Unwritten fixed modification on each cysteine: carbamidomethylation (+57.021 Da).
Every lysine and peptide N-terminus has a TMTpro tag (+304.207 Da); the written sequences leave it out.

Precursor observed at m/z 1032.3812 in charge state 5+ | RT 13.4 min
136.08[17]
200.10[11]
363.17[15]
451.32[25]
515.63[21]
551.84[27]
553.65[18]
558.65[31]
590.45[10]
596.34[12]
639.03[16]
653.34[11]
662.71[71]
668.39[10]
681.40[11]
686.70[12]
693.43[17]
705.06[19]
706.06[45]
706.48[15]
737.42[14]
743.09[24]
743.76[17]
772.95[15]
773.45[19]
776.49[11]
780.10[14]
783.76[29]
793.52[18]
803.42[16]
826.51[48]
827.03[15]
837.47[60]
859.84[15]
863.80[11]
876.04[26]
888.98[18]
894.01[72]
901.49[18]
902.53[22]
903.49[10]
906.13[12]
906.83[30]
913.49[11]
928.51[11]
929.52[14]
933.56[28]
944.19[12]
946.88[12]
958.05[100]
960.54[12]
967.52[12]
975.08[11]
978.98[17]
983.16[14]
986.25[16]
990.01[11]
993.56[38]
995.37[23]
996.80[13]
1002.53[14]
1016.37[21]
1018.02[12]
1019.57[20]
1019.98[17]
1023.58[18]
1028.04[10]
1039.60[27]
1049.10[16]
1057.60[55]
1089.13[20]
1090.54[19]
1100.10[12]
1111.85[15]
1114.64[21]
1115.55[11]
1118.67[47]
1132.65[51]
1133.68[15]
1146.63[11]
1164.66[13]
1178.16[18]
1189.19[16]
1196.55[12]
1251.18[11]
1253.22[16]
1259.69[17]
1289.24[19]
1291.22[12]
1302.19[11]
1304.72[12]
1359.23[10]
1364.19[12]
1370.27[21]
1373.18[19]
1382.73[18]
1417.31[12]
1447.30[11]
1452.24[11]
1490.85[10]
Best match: KVHEEEIAELQAQIQYAQISVEM[Oxidation]DVTKPDLSAALK (99%)
Intensity explained: 50%; Bond coverage: 21 of 34; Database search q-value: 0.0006; Stretches of unproven order: K1-E4, E5-I7, S20-M23, T26-K27, P28-L30, A32-L34
Assigned peaks:
b11(2+)	958.05
b10(2+)	894.01
b12(3+)	662.71
b9(2+)	837.47
b13(2+)	1057.60
y16-64(2+)	1132.65
y10(2+)	826.51
y8	1118.67
b12(2+)	993.56
b9(3+)	558.65
y12(2+)	933.56
b4(2+)	551.84
y11(2+)	876.04
y1	451.32
b14(3+)	743.09
b8(3+)	515.63
parent-64(5+)	1019.57
b8(2+) 13C	773.45
y5	793.52
b15(2+)	1178.16
imm(Y)	136.08
b16(2+)	1259.69
b13-17(2+)	1049.10
b11(3+)	639.03
internal QYA	363.17
b8(2+)	772.95
y4	706.48
b7(2+)	737.42
y16(2+)	1164.66
b19(3+)	944.19
b10(3+)	596.34
y5-17	776.49
internal QA	200.10
b17(3+)	863.80
b16-17(2+)	1251.18
b18(2+)	1359.23

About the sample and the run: Derived from Homo sapiens. Sample conditions: run type: fraction series; material: spinal cord tissue; extract: high-pH reversed-phase peptide fraction; fraction: 05. Proteins were proteolysed with trypsin. Fragment spectra were generated by HCD and measured on Orbitrap Astral.